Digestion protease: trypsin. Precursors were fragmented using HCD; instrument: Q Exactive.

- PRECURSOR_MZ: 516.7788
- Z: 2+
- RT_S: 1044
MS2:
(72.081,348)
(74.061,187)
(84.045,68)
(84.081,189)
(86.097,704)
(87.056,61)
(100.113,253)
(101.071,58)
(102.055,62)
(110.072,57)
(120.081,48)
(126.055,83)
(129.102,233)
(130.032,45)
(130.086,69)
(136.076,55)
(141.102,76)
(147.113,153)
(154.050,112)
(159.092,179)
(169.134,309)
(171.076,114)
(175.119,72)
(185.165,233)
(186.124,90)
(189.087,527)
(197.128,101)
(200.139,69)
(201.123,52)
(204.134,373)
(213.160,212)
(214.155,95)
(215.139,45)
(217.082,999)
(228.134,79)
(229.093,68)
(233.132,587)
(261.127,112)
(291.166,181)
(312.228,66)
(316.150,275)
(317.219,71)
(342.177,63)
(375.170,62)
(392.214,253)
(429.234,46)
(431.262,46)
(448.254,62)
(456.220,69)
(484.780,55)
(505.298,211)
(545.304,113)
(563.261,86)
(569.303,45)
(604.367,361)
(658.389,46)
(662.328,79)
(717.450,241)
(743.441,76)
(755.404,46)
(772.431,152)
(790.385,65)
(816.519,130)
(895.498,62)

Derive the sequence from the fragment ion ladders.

Taking the precursor at m/z 516.7788 with its charge of 2+, we get a neutral mass of 1031.543 Da.

y series (read from the C-terminus; start 19.018, water plus a proton):
y1 147.113: +128.095 = K
y2 204.134: +57.021 = G
y3 317.219: +113.085 = L/I
y4 431.262: +114.043 = N
y5 545.304: +114.042 = N
y6 658.389: +113.085 = L/I
y7 772.431: +114.042 = N
Remaining mass between the last y ion and MH+: 260.12 = a gap consistent with L/I + M(+15.99), or P + Y

b series (read from the N-terminus; start 1.007, a proton):
b2 261.127: +260.120 = a gap consistent with L/I + M(+15.99), or P + Y
b3 375.170: +114.043 = N

Combined: [gap 260.120]NLNNLGK. These steps give only the mass of each gap. Leu and Ile weigh the same, so both are written L.

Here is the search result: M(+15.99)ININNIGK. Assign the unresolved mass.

M(+15.99)I accounts for the 260.120 gap (calc. 260.119).
The whole peptide comes to 1031.543 Da, against 1031.543 measured.

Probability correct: 0.99
Assignments: 147.113 [y1] | 204.134 [y2] | 317.219 [y3] | 431.262 [y4] | 545.304 [y5] | 658.389 [y6] | 772.431 [y7] | 261.127 [b2] | 375.170 [b3] | 129.102 [y1-H2O] | 130.086 [y1-NH3] | 186.124 [y2-H2O] | 755.404 [y7-NH3] | 197.128 [b2-CH4SO] | 233.132 [a2] | 484.780 [parent-CH4SO^2] | 342.177 [internal NIN] | 456.220 [internal NINN] | 84.081 [Imm-K-NH3] | 86.097 [Imm-L/I] | 87.056 [Imm-N]
Probably mixed in: SEVIVITSGK [z=2] - 217.082 [b2] | 291.166 [y3] | 316.150 [b3] | 392.214 [y4] | 429.234 [b4] | 505.298 [y5] | 604.367 [y6] | 717.450 [y7] | 816.519 [y8]